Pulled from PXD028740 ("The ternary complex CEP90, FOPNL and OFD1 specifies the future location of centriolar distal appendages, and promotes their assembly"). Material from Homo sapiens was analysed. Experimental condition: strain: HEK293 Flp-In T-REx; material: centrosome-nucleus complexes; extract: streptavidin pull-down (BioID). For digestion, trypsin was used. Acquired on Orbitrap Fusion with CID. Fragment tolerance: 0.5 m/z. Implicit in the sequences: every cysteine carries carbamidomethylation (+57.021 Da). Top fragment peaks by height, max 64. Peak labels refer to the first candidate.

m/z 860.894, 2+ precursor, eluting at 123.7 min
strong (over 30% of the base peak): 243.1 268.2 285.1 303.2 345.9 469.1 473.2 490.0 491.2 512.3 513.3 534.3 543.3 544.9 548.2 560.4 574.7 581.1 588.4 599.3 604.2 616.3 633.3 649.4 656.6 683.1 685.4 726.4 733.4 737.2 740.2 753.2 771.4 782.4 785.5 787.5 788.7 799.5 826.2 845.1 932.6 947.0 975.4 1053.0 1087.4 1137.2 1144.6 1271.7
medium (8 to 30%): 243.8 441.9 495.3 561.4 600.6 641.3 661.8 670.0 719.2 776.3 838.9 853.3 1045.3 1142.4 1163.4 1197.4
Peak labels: 303.2: y3 +NGL; 473.2: y5 +GL; 560.4: y6 +S; 243.1: b2 +NQ; 616.3: b5 +PYI; 975.4: b8 +DDE; 285.1: y3-H2O; 561.4: y6 isotope
Proposed peptides:
1. NQPYIDDEWSGLNGL | tentative
Observed mass: 1719.773 Da